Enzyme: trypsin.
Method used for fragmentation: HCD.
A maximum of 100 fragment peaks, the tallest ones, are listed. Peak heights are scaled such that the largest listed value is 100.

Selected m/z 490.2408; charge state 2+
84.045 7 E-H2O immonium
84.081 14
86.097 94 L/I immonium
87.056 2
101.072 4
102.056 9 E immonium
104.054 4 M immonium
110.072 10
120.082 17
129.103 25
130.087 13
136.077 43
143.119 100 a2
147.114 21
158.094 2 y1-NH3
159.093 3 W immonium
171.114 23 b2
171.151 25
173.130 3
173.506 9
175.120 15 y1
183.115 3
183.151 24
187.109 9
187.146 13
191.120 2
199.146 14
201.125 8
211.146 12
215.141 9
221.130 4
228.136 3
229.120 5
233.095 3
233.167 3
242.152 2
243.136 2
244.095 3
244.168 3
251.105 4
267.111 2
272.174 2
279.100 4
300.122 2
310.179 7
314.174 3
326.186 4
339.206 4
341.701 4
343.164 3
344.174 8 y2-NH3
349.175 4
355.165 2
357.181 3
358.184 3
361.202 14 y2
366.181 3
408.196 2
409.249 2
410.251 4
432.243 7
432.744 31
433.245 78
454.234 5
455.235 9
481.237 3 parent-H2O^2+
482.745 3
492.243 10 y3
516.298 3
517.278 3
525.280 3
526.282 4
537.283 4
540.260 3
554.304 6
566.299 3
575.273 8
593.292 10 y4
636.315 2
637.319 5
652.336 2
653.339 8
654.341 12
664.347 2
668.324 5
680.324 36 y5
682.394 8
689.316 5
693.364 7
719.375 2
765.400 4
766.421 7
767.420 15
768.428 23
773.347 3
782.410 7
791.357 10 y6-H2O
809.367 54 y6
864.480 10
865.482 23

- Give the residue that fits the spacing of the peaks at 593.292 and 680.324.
  Peak-to-peak difference 87.032; matches serine (S), residue mass 87.032.

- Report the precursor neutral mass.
  978.467 Da. Working: subtract the proton mass 1.00728 from the m/z, then multiply by 2.

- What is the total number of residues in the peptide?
  8 amino acid residues.

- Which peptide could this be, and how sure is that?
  {"GIESTMWR": 0.99}

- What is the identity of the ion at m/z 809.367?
  The signal at m/z 809.367 corresponds to y6, namely the last 6 residues (ESTMWR), charge 1+.

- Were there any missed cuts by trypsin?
  Missed cleavages: none.